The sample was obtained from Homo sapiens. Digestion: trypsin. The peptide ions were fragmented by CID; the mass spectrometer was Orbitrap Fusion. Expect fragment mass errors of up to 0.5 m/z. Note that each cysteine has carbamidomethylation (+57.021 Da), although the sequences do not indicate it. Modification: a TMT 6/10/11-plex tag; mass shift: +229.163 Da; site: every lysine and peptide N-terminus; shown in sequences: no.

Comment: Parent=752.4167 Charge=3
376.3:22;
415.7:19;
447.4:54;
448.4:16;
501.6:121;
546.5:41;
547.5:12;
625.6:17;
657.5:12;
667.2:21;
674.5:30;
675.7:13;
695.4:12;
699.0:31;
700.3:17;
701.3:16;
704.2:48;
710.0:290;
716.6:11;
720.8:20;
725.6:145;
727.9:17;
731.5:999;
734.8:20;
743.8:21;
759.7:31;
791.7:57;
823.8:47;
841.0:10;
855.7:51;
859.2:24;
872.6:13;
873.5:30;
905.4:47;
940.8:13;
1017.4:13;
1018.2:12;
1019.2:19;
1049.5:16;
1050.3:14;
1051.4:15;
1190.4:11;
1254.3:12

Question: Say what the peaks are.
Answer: 501.6 [b5^2] | 791.7 [b10^2] | 447.4 [y2] | 855.7 [b11^2] | 546.5 [y3] | 699.0 [b8^2] | 674.5 [y4] | 376.3 [y1] | 448.4 [y2 13C] | 675.7 [y4 13C] | 547.5 [y3 13C]

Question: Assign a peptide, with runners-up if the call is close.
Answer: LKEGDTM[Oxidation]M[Oxidation]GQQVAK, secure, 99%

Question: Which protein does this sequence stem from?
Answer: Prostaglandin reductase 1 (PTGR1, Q14914), residues 57 to 70.

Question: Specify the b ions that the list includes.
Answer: b5, b8, b10 and b11.

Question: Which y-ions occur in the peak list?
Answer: y1, y2, y3 and y4.